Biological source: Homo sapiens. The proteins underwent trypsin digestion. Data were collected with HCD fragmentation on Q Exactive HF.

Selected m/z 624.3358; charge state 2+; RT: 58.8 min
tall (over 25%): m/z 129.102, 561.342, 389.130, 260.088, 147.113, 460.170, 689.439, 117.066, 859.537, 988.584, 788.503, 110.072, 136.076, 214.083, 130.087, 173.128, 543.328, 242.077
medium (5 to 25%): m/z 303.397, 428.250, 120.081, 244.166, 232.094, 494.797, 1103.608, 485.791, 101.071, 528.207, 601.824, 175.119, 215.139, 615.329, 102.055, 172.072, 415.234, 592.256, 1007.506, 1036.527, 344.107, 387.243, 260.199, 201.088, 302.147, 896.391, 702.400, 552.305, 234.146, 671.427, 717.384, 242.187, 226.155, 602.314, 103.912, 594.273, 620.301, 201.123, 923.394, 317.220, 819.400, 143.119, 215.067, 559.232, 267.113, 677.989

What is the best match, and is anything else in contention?
* [Carbamidomethyl]-SDEAVKPFGLK | fairly high

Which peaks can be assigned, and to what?
102.055 is imm(E); 117.066 is a1; 120.081 is imm(F); 129.102 is y1-18; 130.087 is y1-17; 147.113 is y1; 201.088 is int(EA); 226.155 is int(KP); 232.094 is a2; 242.077 is b2-18; 242.187 is y2-18; 260.088 is b2; 260.199 is y2; 317.220 is y3; 389.130 is b3; 415.234 is int(PFGL); 428.250 is int(EAVK); 460.170 is b4; 485.791 is y9-18^2; 494.797 is y9^2; 552.305 is y10^2; 559.232 is b5; 561.342 is y5; 615.329 is p-18^2; 689.439 is y6; 788.503 is y7; 859.537 is y8; 988.584 is y9; 1103.608 is y10

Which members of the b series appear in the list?
b2, b3, b4 and b5.